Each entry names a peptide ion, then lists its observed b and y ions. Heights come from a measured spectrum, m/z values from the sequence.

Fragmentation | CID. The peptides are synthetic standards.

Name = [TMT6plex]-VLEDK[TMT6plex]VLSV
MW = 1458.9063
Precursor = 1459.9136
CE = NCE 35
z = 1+
M/Z	RA (%)	assignment
442.323	1	b2
571.365	5	b3
686.392	29	b4
774.529	45	y5
889.556	13	y6
1018.598	7	y7
1043.650	63	b5
1131.682	21	y8
1142.719	93	b6
1255.803	100	b7
1342.835	48	b8
//

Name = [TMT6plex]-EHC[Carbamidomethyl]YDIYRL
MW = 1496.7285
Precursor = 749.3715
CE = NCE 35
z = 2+
M/Z	RA (%)	assignment
359.213	12	b1
410.186	2	b4^2
451.266	16	y3
467.700	29	b5^2
496.272	10	b2
524.242	10	b6^2
564.350	87	y4
570.269	4	y8^2
605.774	5	b7^2
656.302	6	b3
679.377	4	y5
683.824	49	b8^2
819.366	4	b4
842.441	6	y6
934.393	100	b5
1002.471	11	y7
1047.477	10	b6
1139.530	25	y8
1210.540	5	b7
//

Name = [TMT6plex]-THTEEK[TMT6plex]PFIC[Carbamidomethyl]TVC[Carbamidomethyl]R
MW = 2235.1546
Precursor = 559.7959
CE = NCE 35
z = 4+
M/Z	RA (%)	assignment
175.119	2	y1
217.613	4	y3^2
234.642	3	b2^2
268.136	2	y4^2
285.166	10	b3^2
331.218	3	b1
335.150	8	y2
348.152	11	y5^2
349.687	17	b4^2
395.561	63	b6^3
404.694	5	y6^2
414.208	12	b5^2
427.912	19	b7^3
434.218	14	y3
468.277	32	b2
470.591	1	y9^3
476.934	88	b8^3
478.228	4	y7^2
513.606	1	y10^3
514.629	86	b9^3
526.754	79	y8^2
535.266	45	y4
567.973	5	b10^3
569.324	4	b3
590.302	12	y12^3
592.837	100	b6^2
601.655	3	b11^3
634.678	2	b12^3
641.364	3	b7^2
688.022	9	b13^3
695.296	78	y5
698.367	3	b4
705.383	25	y9^2
714.898	20	b8^2
769.905	26	y10^2
771.440	26	b9^2
808.380	19	y6
827.410	3	b5
834.426	10	y11^2
851.455	2	b10^2
884.950	3	y12^2
955.449	7	y7
1052.502	17	y8
//

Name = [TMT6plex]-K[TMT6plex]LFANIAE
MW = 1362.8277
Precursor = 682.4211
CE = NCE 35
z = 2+
M/Z	RA (%)	assignment
446.225	2	y4
459.812	9	b4^2
517.262	74	y5
573.376	75	b6^2
587.428	5	b1
608.895	100	b7^2
664.330	2	y6
700.512	2	b2
847.581	3	b3
918.618	4	b4
1032.661	5	b5
1145.745	1	b6
//

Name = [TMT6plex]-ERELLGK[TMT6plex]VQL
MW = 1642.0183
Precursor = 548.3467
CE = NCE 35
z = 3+
M/Z	RA (%)	assignment
258.161	14	b2^2
260.160	3	y2
322.682	83	b3^2
359.229	10	y3
379.224	34	b4^2
387.258	3	y5^2
435.766	59	b5^2
443.800	10	y6^2
464.277	10	b6^2
500.342	10	y7^2
515.314	10	b2
564.863	7	y8^2
642.914	41	y9^2
644.357	17	b3
692.440	100	b8^2
716.487	21	y4
756.469	45	b9^2
757.441	48	b4
773.508	48	y5
870.525	7	b5
886.592	10	y6
927.546	3	b6
999.676	14	y7
1128.719	3	y8
//